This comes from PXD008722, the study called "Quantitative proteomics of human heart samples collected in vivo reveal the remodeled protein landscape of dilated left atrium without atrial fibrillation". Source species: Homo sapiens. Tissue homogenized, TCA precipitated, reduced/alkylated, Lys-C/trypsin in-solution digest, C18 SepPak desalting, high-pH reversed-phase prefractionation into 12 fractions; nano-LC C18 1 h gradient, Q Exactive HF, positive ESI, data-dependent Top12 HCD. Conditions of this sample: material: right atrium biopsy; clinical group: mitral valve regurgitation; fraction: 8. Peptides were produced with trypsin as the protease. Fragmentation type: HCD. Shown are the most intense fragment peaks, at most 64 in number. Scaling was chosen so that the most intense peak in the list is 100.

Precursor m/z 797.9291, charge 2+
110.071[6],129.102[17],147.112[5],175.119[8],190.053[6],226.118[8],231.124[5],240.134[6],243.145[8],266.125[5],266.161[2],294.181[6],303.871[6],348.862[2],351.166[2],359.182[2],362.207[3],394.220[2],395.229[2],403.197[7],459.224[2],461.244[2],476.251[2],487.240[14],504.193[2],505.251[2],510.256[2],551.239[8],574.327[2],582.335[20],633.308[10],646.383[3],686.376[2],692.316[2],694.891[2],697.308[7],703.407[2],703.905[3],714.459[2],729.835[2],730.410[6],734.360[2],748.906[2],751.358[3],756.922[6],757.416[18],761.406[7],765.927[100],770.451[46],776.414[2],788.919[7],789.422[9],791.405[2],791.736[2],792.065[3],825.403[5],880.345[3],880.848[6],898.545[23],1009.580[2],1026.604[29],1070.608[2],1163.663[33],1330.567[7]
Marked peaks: 110.07 is immonium H, 175.12 is y1, 190.05 is b1, 243.15 is internal NK, 266.13 is internal HQ, 266.16 is internal KH, 394.22 is internal KHQ, 461.24 is y4, 505.25 is b4-CH4SO, 551.24 is b4-H2O, 574.33 is y5, 582.34 is y10 2+, 633.31 is b5-CH4SO, 646.38 is y11 2+, 694.89 is y12-NH3 2+, 697.31 is b5, 703.41 is y12 2+, 703.91 is y12 2+ isotope, 761.41 is b6-CH4SO, 765.93 is parent-CH4SO 2+, 770.45 is y7, 788.92 is parent-H2O 2+, 789.42 is parent-H2O 2+ isotope, 825.40 is b6, 898.55 is y8, 1009.58 is y9-NH3, 1026.60 is y9, 1070.61 is b9-CH4SO, 1163.66 is y10
Best hit: [+42.0106]-M[+15.9949]NKHQKPVLTGQR, 0.99
Formula: C67H115N23O20S | Theoretical neutral mass: 1593.8409 Da | From protein: eIF5-mimic protein 1 (BZW2, Q9Y6E2) | Taxon: Homo sapiens | Observed mass: 1593.844 Da | Residues whose order the peaks leave open: P7-V8, T10-Q12